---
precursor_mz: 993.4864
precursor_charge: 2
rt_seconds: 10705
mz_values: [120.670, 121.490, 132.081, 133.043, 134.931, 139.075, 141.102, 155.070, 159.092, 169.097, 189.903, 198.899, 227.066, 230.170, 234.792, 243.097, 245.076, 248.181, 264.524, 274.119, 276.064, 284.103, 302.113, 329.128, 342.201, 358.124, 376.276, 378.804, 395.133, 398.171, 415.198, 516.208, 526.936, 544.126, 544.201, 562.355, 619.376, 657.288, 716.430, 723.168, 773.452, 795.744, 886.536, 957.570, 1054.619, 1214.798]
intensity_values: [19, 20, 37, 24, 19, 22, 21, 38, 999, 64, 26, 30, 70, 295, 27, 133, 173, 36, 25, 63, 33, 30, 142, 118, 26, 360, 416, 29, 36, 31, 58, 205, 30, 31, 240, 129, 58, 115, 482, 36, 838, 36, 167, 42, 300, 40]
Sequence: [Acetyl]-AEDWLDC[Carbamidomethyl]PALGPGWK[TMT6plex] (prob. 99%)
PTMs: acetylation on the N-terminus, carbamidomethylation on C7 and a TMT 6/10/11-plex tag on K15
Molecular formula: C88[13C]4H133N20[15N]O26S
Error: +1.3 ppm
Intensity explained: 90%
Protein match: Methyl-CpG-binding domain protein 1 (MBD1, Q9UIS9)
Organism: Homo sapiens
Marked peaks: W immonium at 159.09 | y5 at 773.45 | y4 at 716.43 | y1 at 376.28 | b3 at 358.12 | y8 at 1054.62 | intact tag at 230.17 | b4 at 544.20 | a4 at 516.21 | internal ED at 245.08 | y6 at 886.54 | internal DW at 302.11 | b2 at 243.10 | y2 at 562.36 | internal C[Carbamidomethyl]PA at 329.13 | b5 at 657.29 | internal ED-H2O at 227.07 | internal PA at 169.10 | internal DW-CO at 274.12 | y3 at 619.38 | internal DWL at 415.20 | y7 at 957.57 | internal DC[Carbamidomethyl] at 276.06 | C(cam) immonium at 133.04 | internal PA-CO at 141.10

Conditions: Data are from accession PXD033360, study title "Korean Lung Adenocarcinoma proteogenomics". The biological material was derived from Homo sapiens. Recorded for this sample: material: lung tissue; clinical group: never-smoker lung adenocarcinoma without EGFR or ALK alteration; extract: tryptic peptides, high-pH reversed-phase fraction, global proteome; fraction: 6. The proteins had been digested by trypsin. Instrument: Q Exactive, HCD.